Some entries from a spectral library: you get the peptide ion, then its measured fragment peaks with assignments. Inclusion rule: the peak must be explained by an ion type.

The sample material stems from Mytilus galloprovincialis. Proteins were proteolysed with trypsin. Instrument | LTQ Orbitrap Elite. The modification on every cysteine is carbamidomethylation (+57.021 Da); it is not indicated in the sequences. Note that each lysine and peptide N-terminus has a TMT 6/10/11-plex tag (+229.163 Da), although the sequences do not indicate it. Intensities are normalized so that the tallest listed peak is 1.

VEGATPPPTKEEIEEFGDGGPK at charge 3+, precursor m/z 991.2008
230.170(0.900) [intact tag]
301.245(0.210) [a1]
329.240(0.212) [b1]
458.280(0.346) [b2]
473.330(0.189) [y2]
515.306(0.143) [b3]
530.351(0.099) [y3]
558.347(0.232) [a4]
586.338(0.304) [b4]
587.373(0.776) [y4]
659.398(0.188) [a5]
669.382(0.212) [b5-H2O]
687.388(1.000) [b5]
906.488(0.300) [y7]
1035.531(0.190) [y8]
1277.660(0.125) [y10]
Match confidence: 0.99

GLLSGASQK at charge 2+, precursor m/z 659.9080
230.170(1.000) [intact tag]
287.191(0.312) [b1]
372.280(0.329) [a2]
376.276(0.329) [y1]
400.276(0.440) [b2]
485.363(0.130) [a3]
504.335(0.120) [y2]
513.360(0.420) [b3]
591.366(0.320) [y3]
600.392(0.260) [b4]
657.413(0.209) [b5]
662.399(0.089) [y4]
700.458(0.171) [a6]
719.425(0.375) [y5]
728.450(0.366) [b6]
788.444(0.051) [y6-H2O]
806.456(0.533) [y6]
815.481(0.149) [b7]
915.540(0.078) [a8]
919.541(0.253) [y7]
943.542(0.078) [b8]
1032.621(0.110) [y8]
Match confidence: 0.99

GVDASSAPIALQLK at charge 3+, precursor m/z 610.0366
183.150(0.235) [internal PI-CO]
211.145(0.121) [internal PI]
230.171(0.306) [intact tag]
242.150(0.055) [internal LQ]
282.182(0.123) [internal API]
376.277(0.450) [y1]
489.361(0.386) [y2]
501.289(0.204) [b3]
572.326(0.133) [b4]
600.395(0.089) [y3-NH3]
617.419(0.259) [y3]
641.346(0.089) [b5-H2O]
659.359(0.196) [b5]
718.393(0.148) [a6]
728.379(0.405) [b6-H2O]
730.502(0.180) [y4]
746.392(0.445) [b6]
789.436(0.242) [a7]
799.418(0.210) [b7-H2O]
801.542(0.255) [y5]
817.429(1.000) [b7]
914.483(0.036) [b8]
1027.564(0.140) [b9]
1098.592(0.052) [b10]
Match confidence: 0.99